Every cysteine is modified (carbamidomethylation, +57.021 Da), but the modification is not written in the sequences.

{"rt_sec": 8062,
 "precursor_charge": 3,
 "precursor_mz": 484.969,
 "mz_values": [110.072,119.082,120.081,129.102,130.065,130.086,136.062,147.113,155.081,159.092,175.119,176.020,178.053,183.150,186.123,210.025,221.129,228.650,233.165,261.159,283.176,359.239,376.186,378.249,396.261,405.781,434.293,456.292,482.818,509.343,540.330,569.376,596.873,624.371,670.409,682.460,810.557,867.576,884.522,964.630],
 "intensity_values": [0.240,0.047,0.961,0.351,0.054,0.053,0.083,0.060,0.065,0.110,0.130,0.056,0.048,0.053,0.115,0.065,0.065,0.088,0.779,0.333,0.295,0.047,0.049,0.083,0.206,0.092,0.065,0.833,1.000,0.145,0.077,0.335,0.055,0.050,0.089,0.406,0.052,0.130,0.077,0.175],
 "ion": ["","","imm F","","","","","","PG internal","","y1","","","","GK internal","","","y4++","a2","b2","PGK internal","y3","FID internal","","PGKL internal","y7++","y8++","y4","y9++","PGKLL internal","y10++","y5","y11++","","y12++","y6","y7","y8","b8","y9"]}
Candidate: LFIDPGKLLPIAR (high)
Modified residues: none
Chemical formula: C70H117N17O16
Monoisotopic mass: 1451.8864 Da
Matched intensity: 82%
Cleavages seen: 11 of 12
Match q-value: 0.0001
From protein: H/ACA ribonucleoprotein complex subunit 1 (Gar1, Q7KVQ0)
Position in protein: 141-153
Taxon: Drosophila melanogaster
Observed mass: 1451.885 Da

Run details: Sample source (organism): Drosophila melanogaster. Recorded for this sample: material: whole adult flies; extract: anti-GFP immunoprecipitate. Digested with trypsin. Source instrument: Q Exactive.